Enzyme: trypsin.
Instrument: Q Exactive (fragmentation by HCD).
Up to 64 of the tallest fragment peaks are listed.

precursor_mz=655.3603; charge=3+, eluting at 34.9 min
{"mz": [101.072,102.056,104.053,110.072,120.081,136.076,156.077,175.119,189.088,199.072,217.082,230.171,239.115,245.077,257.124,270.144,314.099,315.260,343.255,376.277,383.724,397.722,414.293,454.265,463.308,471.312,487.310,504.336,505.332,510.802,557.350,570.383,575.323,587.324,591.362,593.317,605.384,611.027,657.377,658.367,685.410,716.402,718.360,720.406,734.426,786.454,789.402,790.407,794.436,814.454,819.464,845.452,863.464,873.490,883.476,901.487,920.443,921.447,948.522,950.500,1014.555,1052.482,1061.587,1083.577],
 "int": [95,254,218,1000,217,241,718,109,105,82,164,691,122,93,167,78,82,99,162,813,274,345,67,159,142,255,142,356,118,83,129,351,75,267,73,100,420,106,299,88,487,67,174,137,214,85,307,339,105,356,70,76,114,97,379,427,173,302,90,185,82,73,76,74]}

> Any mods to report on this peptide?
Yes, a TMT 6/10/11-plex tag on the N-terminus and a TMT 6/10/11-plex tag on K14.

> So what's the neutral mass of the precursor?
Mass (neutral) 1963.059 Da, computed as (m/z − 1.00728) × 3.

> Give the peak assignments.
ion	m/z
Imm-Q	101.072
Imm-E	102.056
whole tag	230.171
a1	315.260
b1	343.255
y1	376.277
b3	471.312
y2-17	487.310
y2	504.336
b4	570.383
y3	605.384
b5	685.410
y4	734.426
a6	786.454
b6	814.454
y5-18	845.452
y5	863.464
a7	873.490
b7-18	883.476
b7	901.487
y6	950.500

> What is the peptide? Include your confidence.
[TMT6plex]-LGAVDESLSEETQK[TMT6plex]
ID confidence: 0.99